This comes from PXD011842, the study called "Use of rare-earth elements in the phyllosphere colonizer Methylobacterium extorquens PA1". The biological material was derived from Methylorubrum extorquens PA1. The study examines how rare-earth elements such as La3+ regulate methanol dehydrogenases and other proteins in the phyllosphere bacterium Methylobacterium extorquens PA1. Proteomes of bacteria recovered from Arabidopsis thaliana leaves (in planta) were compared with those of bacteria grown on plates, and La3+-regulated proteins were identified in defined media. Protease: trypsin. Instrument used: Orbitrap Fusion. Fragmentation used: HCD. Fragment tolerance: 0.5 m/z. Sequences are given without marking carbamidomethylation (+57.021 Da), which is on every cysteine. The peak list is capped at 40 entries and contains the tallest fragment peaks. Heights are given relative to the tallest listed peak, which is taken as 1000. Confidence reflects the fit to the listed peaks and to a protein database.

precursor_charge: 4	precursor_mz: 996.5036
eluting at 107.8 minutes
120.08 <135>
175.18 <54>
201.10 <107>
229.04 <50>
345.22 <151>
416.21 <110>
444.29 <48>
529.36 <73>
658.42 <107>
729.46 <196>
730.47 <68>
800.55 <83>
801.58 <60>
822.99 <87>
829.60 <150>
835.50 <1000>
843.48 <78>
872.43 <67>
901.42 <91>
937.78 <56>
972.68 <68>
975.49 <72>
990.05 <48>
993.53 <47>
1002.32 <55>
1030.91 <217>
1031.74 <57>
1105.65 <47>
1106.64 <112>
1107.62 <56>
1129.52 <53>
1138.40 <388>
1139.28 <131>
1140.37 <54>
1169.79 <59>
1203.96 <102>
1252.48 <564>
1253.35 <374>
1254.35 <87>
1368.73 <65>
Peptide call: IGVGEYLDQMFGGIPMSQGEMVRPTALGFTAAELAGLR
Match confidence: 99%
PTMs: none
Calculated monoisotopic mass: 3981.9791 Da
Matched intensity: 69%
Bonds covered: 17 of 37
Observed mass: 3981.985 Da
Assigned peaks:
835.50	y24+++
1252.48	y24++
1138.40	y22++
1030.91	y20++
729.46	y7
345.22	y3
120.08	imm. F
1106.64	b10
416.21	y4
658.42	y6
1203.96	y23++
901.42	y9
800.55	y8
529.36	y5
975.49	b9
730.47	y7 13C
937.78	y18++
1107.62	b10 13C
1002.32	y19++
175.18	y1
1105.65	y11